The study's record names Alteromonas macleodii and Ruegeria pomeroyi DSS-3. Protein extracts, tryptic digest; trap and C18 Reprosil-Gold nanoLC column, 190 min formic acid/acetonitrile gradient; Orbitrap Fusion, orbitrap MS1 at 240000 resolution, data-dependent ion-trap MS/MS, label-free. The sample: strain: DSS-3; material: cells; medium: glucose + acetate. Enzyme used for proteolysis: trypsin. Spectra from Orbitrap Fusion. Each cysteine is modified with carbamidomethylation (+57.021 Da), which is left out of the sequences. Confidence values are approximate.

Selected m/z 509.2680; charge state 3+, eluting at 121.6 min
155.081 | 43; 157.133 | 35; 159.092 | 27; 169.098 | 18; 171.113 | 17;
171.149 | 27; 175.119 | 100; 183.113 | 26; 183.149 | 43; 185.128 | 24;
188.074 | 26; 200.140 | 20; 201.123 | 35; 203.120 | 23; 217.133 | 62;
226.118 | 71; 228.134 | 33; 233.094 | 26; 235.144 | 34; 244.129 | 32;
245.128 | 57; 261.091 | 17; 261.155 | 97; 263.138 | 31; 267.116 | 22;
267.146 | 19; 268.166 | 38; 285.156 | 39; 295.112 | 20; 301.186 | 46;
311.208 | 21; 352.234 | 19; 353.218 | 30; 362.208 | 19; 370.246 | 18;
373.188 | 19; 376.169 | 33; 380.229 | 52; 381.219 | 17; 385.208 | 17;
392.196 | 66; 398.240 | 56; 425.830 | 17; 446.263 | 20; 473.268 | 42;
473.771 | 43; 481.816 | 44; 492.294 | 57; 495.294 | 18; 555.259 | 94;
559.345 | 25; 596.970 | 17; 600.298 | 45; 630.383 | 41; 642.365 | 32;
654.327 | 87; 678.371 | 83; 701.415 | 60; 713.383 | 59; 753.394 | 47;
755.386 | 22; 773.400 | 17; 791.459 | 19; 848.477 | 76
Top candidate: QVGIPFMVVYMNK
Certainty: secure
PTMs: none | Molecular formula: C71H112N16O17S2 | Monoisotopic mass: 1524.7833 Da | Cleavages seen: 10 of 12 | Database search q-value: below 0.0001 | Protein match: Elongation factor Tu (tuf1, Q5LMR5) | Residues: 120-132 | Precursor neutral mass: 1524.782 Da | Order not shown by the fragments: Q1-V2, N12-K13
Peak annotations: 200.140 [a2], 228.134 [b2], 244.129 [y2-NH3], 261.155 [y2], 267.146 [b3-H2O], 268.166 [int GIP], 285.156 [b3], 362.208 [int VVY], 370.246 [a4], 376.169 [int PFM], 380.229 [b4-H2O], 392.196 [y3], 398.240 [b4], 495.294 [b5], 555.259 [y4], 642.365 [b6], 654.327 [y5], 753.394 [y6], 755.386 [b7-H2O], 773.400 [b7]